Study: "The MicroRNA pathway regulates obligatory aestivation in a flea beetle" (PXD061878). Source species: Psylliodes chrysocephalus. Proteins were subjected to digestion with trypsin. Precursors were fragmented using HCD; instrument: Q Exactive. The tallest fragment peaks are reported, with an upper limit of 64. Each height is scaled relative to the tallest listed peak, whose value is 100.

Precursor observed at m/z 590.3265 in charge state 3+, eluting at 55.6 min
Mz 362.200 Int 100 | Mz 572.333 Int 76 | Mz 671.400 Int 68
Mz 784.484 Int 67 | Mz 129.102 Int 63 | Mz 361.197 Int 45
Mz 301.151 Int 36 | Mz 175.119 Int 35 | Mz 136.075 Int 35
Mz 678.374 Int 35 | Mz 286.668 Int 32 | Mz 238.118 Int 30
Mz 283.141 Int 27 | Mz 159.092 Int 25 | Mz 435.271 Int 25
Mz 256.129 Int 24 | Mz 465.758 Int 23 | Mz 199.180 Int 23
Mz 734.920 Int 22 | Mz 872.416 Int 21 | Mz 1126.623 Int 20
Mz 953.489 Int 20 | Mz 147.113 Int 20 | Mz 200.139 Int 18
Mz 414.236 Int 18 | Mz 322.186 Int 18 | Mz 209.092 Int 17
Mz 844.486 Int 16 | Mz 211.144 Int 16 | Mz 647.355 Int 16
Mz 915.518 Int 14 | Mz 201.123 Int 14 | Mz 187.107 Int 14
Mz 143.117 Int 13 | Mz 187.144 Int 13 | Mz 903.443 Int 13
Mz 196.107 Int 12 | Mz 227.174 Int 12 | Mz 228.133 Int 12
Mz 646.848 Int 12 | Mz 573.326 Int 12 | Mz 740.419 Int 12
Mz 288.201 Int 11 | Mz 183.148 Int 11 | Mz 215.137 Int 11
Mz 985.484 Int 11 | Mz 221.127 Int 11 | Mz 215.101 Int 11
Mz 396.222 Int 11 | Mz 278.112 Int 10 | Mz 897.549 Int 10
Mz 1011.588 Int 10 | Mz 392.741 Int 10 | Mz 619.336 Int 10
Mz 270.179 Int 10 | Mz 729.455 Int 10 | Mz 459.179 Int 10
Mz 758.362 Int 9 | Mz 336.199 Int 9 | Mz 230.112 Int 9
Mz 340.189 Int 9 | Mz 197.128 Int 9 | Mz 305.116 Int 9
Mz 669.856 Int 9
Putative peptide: [Carbamidomethyl]-DKITQDNILVHIFR (65%); or DK[Carbamidomethyl]ITQDNILVHIFR (5%)
Fragment matches, taking the likeliest candidate: 175.119 [y1], 322.186 [y2], 435.271 [y3], 572.333 [y4], 286.668 [y4++], 671.400 [y5], 336.199 [y5++], 784.484 [y6], 392.741 [y6++], 897.549 [y7], 1126.623 [y9], 678.374 [y11++], 734.920 [y12++], 301.151 [b2], 414.236 [b3], 758.362 [b6], 872.416 [b7], 985.484 [b8], 619.336 [y10-NH3++], 669.856 [y11-NH3++], 283.141 [b2-H2O], 396.222 [b3-H2O], 187.144 [int. IT-CO], 197.128 [int. IT-H2O], 199.180 [int. IL-CO], 200.139 [int. NI-CO], 215.137 [int. IT], 227.174 [int. IL], 228.133 [int. NI], 230.112 [int. TQ]